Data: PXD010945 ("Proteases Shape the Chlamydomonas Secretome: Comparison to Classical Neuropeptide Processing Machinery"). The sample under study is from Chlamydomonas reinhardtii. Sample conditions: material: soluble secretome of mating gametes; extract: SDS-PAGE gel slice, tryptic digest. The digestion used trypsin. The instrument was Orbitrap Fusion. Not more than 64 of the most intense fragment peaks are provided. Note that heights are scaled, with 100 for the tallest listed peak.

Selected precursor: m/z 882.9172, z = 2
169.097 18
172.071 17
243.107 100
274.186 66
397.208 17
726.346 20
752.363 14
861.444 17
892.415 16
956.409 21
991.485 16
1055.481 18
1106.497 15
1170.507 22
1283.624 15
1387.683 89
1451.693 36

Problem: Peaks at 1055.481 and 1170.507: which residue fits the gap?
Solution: A residue mass of 115.027, that of aspartate (D), matches the observed gap of 115.026.

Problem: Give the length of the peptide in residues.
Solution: It has 17 residues.

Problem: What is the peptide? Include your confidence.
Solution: NGAAPAIDVGM(+15.99)SEFDVR (high, 99%)

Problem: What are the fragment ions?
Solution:
169.097,AP internal
172.071,b2
243.107,b3
274.186,y2
397.208,PAID internal
726.346,y13^2
752.363,y6
892.415,y8-64
956.409,y8
991.485,y9-64
1055.481,y9
1170.507,y10
1387.683,y13-64
1451.693,y13

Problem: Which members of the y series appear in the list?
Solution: y2, y6, y8, y9, y10 and y13.

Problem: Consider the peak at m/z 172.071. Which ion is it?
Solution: For m/z 172.071, the assignment is b2: the first 2 residues (NG), charge 1+.

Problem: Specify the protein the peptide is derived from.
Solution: Aldehyde dehydrogenase domain-containing protein (CHLRE_13g605650v5, A8JAX9), residues 129 to 145.